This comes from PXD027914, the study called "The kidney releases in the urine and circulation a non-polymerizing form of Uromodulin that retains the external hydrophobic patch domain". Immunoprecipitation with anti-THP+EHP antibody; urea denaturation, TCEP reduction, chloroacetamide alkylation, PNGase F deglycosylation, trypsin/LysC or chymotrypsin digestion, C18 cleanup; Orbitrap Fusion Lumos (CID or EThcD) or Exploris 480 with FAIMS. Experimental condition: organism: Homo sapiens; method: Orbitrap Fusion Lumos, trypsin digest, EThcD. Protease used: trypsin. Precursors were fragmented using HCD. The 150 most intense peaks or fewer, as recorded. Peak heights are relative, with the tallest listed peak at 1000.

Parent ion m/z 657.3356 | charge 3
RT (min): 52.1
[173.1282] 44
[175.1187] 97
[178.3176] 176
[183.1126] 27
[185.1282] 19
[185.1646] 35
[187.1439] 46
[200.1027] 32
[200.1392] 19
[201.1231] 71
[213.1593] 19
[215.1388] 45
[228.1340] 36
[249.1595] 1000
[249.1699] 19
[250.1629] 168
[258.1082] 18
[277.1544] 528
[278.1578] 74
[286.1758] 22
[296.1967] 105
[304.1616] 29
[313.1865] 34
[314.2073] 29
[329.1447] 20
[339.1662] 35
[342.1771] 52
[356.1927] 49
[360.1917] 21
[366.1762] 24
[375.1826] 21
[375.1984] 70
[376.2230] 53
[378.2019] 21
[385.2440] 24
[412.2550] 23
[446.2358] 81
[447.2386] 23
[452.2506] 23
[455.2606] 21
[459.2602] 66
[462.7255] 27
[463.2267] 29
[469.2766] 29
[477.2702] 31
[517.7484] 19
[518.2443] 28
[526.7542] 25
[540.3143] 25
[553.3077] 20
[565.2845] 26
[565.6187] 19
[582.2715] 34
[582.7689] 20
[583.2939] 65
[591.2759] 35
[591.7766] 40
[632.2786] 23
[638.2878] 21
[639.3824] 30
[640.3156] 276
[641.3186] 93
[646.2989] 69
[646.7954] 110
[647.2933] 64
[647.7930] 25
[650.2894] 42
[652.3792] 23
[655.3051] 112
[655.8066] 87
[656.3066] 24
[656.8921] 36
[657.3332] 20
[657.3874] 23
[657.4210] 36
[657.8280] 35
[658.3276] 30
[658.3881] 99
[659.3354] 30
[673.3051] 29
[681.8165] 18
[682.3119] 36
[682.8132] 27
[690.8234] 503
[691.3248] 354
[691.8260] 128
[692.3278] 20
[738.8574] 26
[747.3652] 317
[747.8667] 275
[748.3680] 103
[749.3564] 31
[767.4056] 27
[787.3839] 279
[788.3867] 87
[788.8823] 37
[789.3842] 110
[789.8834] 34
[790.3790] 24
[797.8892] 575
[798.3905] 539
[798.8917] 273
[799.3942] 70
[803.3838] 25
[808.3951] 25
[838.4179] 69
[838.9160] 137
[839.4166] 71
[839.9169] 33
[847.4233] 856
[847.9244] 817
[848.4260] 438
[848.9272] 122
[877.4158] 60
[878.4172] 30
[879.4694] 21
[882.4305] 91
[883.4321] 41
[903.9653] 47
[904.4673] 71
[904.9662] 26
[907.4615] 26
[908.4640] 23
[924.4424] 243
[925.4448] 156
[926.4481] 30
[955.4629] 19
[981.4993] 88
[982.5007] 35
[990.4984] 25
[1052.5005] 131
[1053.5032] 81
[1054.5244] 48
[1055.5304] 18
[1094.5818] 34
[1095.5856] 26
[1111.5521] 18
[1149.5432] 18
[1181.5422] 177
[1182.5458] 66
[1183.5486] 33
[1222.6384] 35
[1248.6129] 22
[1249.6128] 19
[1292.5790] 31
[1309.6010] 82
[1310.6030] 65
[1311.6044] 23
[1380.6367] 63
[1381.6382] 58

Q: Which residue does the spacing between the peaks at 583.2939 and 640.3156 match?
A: Observed difference: 57.0217. Matching residue: glycine (G). Residue mass: 57.0215.

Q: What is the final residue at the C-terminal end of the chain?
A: Arginine, written R.

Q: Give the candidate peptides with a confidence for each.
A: YIVTLAQEQHFGHAAER - 99%

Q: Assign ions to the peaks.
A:
mz,ion
173.1282,int. VT-28
175.1187,y1
183.1126,int. VT-18
185.1282,int. LA
185.1646,int. IV-28
187.1439,int. TL-28
200.1027,int. AQ
201.1231,int. VT
213.1593,int. IV
215.1388,int. TL
249.1595,a2
250.1629,a2 iso1
258.1082,int. QE
277.1544,b2
278.1578,b2 iso1
286.1758,int. TLA
296.1967,int. IVT-18
304.1616,y2
313.1865,int. LAQ
314.2073,int. IVT
329.1447,int. AQE
375.1984,y3
376.2230,b3
385.2440,int. VTLA
446.2358,y4
447.2386,y4 iso1
459.2602,b4-18
462.7255,y8^2+
463.2267,y8^2+ iso1
477.2702,b4
517.7484,y9-18^2+
518.2443,y9-17^2+
526.7542,y9^2+
565.2845,y5-18
582.2715,y10-18^2+
582.7689,y10-18^2+ iso1
583.2939,y5
591.2759,y10^2+
591.7766,y10^2+ iso1
640.3156,y6
641.3186,y6 iso1
646.2989,y11-18^2+
646.7954,y11-17^2+
647.2933,y11-17^2+ iso1
647.7930,y11-17^2+ iso2
655.3051,y11^2+
655.8066,y11^2+ iso1
656.3066,y11^2+ iso2
657.3332,p^3+
681.8165,y12-18^2+
682.3119,y12-17^2+
682.8132,y12-17^2+ iso1
690.8234,y12^2+
691.3248,y12^2+ iso1
691.8260,y12^2+ iso2
692.3278,y12^2+ iso3
738.8574,y13-17^2+
747.3652,y13^2+
747.8667,y13^2+ iso1
748.3680,y13^2+ iso2
787.3839,y7
788.3867,y7 iso1
797.8892,y14^2+
798.3905,y14^2+ iso1
798.8917,y14^2+ iso2
799.3942,y14^2+ iso3
838.4179,y15-18^2+
838.9160,y15-17^2+
839.4166,y15-17^2+ iso1
839.9169,y15-17^2+ iso2
847.4233,y15^2+
847.9244,y15^2+ iso1
848.4260,y15^2+ iso2
848.9272,y15^2+ iso3
903.9653,y16^2+
904.4673,y16^2+ iso1
904.9662,y16^2+ iso2
924.4424,y8
925.4448,y8 iso1
926.4481,y8 iso2
1052.5005,y9
1053.5032,y9 iso1
1181.5422,y10
1182.5458,y10 iso1
1183.5486,y10 iso2
1292.5790,y11-17
1309.6010,y11
1310.6030,y11 iso1
1311.6044,y11 iso2
1380.6367,y12
1381.6382,y12 iso1

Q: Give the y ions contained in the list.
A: y1, y2, y3, y4, y5, y6, y7, y8, y9, y10, y11, y12, y13, y14, y15 and y16.

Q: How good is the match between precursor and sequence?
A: The theoretical value, m/z 657.3341, yields a relative error of +2.2 ppm.

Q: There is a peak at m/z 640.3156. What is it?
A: The annotation at m/z 640.3156 is y6, which stands for the last 6 residues (GHAAER), charge 1+.